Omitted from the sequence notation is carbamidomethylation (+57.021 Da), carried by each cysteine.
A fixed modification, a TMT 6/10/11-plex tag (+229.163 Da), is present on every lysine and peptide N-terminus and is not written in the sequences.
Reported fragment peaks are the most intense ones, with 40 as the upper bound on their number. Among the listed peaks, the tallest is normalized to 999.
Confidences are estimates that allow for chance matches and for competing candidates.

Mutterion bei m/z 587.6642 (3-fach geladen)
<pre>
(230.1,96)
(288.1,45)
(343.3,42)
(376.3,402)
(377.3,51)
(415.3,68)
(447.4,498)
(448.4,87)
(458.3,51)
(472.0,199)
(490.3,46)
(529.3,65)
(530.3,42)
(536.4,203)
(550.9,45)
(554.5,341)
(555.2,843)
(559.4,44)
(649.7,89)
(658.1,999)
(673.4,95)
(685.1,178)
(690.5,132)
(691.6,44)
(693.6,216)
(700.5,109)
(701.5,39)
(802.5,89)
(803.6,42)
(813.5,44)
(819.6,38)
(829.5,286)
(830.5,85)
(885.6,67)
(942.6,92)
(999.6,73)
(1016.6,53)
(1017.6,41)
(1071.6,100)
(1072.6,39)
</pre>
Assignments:
376.3: y1
447.4: y2
690.5: y4
819.6: y5
700.5: b5
829.5: b6
415.3: b6 2+
942.6: b7
472.0: b7 2+
1071.6: b8
536.4: b8 2+
658.1: b10 2+
693.6: b11 2+
673.4: y4-NH3
802.5: y5-NH3
377.3: y1 isotope
448.4: y2 isotope
691.6: y4 isotope
701.5: b5 isotope
803.6: y5-NH3 isotope
830.5: b6 isotope
1072.6: b8 isotope
Possible sequences:
1. VGNSLELENEAK, probability 0.99
Chemical formula: C70[13C]8H131N17[15N]2O26; Explained intensity: 64%; Bonds covered: 6 of 11; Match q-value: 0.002; Protein: PH domain-containing protein (PCAL00307_LOCUS4653, A0A7S4E408); Protein's organism: Pelagomonas calceolata; Order taken from the database: V1-L5, N9-E10

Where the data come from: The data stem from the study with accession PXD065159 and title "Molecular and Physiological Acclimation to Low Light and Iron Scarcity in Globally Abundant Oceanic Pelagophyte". The sample was obtained from Pelagomonas calceolata. Cell pellets lysed, proteins reduced, alkylated, trypsin digested, C18 desalted, TMT10plex labelled with pooled reference channels, five sets fractionated by high-pH C18 and analysed on an LTQ Orbitrap Velos. Sample details: strain: CCMP1756; material: cells; medium: Aquil synthetic seawater; mixed conditions: iron replete, deplete and resupply at high and low light, day and night, plus pooled reference; fraction: 4. Peptides were produced with trypsin as the protease. Spectra were recorded on LTQ Orbitrap Velos using CID fragmentation. Low-resolution MS/MS; allow 0.5 m/z on fragment masses.